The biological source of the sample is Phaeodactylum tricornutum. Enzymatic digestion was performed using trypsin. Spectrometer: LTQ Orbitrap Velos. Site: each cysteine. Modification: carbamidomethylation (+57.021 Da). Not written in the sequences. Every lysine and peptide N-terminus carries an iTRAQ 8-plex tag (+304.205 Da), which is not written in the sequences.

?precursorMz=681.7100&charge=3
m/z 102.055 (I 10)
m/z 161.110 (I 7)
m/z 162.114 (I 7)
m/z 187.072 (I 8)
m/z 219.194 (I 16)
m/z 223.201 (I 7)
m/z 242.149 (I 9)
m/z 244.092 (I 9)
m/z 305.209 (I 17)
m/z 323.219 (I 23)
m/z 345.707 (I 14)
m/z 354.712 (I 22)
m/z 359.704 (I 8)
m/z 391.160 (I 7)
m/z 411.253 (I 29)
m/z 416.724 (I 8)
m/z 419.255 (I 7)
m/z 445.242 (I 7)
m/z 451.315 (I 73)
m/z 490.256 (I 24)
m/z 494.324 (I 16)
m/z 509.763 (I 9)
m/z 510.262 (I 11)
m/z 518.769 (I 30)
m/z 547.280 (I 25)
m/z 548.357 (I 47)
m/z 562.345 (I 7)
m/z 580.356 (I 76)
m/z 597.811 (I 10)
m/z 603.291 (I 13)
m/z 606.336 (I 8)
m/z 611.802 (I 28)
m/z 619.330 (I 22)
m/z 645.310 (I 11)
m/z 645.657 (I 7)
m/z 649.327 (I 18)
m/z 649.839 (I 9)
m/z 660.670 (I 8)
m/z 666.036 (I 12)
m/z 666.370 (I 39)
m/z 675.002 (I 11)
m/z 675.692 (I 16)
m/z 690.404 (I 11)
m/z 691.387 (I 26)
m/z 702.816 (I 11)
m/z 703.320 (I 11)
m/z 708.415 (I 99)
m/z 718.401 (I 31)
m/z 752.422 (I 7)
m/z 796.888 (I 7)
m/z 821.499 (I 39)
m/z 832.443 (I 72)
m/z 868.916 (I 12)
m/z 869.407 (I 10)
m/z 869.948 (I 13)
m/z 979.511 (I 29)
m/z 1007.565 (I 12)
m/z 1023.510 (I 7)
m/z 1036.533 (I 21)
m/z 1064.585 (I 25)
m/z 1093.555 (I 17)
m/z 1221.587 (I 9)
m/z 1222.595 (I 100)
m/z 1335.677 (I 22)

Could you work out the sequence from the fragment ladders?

The precursor ion at m/z 681.7100 carries charge 3+, so its neutral mass is 2042.108 Da.

y ladder, starting at 19.018 for water plus a proton, read from the C-terminus:
y1 451.315: +432.297 = K(+304.21)
y2 580.356: +129.041 = E
y3 708.415: +128.059 = Q
y4 821.499: +113.084 = L/I
y? 1007.565: +186.066 = a gap, perhaps W, or A + D, or E + G
y? 1064.585: +57.020 = G
Spacing between the final y ion and MH+: 978.53 = a gap that this step does not resolve

b ions, from the N-terminus, starting at a proton (1.007):
b1 419.255: +418.248 = N with the terminal +304.21
b3 619.330: +200.075 = a gap, perhaps A + E
b4 718.401: +99.071 = V
b5 832.443: +114.042 = N
b6 979.511: +147.068 = F
b7 1036.533: +57.022 = G
b8 1093.555: +57.022 = G
b9 1222.595: +129.040 = E
b10 1335.677: +113.082 = L/I
Mass difference, last b ion to MH+ minus H2O: 689.43 = a gap that this step does not resolve

Reading, N- to C-terminus: N[200.075]VNFGGELQEK (unresolved stretches are given as masses). L stands for leucine or isoleucine, which have the same mass.

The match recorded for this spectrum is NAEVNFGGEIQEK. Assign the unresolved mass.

- AE: calculated 200.080, observed 200.075
Whole peptide: calculated 2042.089 Da, measured 2042.108.

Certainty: good
Labelled peaks: b9 (1222.595), y3 (708.415), y2 (580.356), y1 (451.315), b5 (832.443), y4 (821.499), b4 (718.401), b6 (979.511), y4^2 (411.253), y3-NH3 (691.387), y7 (1064.585), y3^2 (354.712), b3 (619.330), b10 (1335.677), b7 (1036.533), intact tag (305.209), b8 (1093.555), precursor-H2O^3 (675.692), y3-H2O^2 (345.707), y6 (1007.565), y3-H2O (690.404), Imm-E (102.055), y8-NH3^2 (597.811), internal GGE (244.092), internal IQ (242.149), y8^2 (606.336), internal GE (187.072), internal FGGE (391.160), b1 (419.255), y2-H2O (562.345)